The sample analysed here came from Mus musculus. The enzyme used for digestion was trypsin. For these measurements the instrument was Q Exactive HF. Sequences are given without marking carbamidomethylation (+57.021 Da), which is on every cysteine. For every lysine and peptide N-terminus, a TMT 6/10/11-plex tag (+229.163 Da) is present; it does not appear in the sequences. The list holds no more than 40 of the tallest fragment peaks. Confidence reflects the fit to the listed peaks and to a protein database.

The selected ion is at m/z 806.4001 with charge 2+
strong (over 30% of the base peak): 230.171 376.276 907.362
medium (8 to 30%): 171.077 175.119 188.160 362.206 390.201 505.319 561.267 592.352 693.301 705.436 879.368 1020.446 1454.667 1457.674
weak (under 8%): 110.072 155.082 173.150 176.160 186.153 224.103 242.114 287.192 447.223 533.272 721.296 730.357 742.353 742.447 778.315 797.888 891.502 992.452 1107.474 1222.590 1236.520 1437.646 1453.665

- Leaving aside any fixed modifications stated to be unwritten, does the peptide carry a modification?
  No modifications to list.

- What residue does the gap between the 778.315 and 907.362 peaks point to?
  Delta = 129.047; match: glutamate (E) (residue mass 129.043).

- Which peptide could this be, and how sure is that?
  CGNCGEISEK
Assignment confidence: 0.99

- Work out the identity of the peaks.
  230.171 is whole tag, 362.206 is a1, 376.276 is y1, 390.201 is b1, 447.223 is b2, 505.319 is y2, 533.272 is a3, 561.267 is b3, 592.352 is y3, 693.301 is a4, 705.436 is y4, 721.296 is b4, 778.315 is b5, 797.888 is precursor-NH3++, 879.368 is a6, 891.502 is y6, 907.362 is b6, 992.452 is a7, 1020.446 is b7, 1107.474 is b8, 1222.590 is y9, 1236.520 is b9